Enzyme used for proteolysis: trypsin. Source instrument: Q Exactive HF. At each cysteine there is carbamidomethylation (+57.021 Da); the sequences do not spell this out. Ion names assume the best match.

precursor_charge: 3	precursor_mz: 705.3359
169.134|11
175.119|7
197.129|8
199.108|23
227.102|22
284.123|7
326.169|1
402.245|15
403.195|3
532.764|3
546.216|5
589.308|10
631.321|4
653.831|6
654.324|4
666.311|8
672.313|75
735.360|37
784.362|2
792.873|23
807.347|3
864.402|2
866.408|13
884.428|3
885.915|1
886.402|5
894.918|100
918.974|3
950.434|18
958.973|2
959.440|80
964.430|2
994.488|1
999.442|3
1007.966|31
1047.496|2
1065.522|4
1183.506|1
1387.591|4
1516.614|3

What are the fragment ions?
y1 = 175.119; y3 = 402.245; y5 = 631.321; y8(2+) = 532.764; y9(2+) = 589.308; y10(2+) = 653.831; y11(2+) = 735.360; y12(2+) = 792.873; y13(2+) = 866.408; y14(2+) = 894.918; y15(2+) = 959.440; y16(2+) = 1007.966; y16(3+) = 672.313; b2 = 197.129; b3 = 326.169; y7-17 = 884.428; y8-17 = 1047.496; y12-17(2+) = 784.362; y14-18(2+) = 885.915; y14-17(2+) = 886.402; y15-18(2+) = 950.434; a2 = 169.134; int(PE-28) = 199.108; int(PE) = 227.102; int(PEG) = 284.123; int(PEGFD) = 546.216

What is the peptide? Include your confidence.
VPEGFDYELYNRNDINR 0.99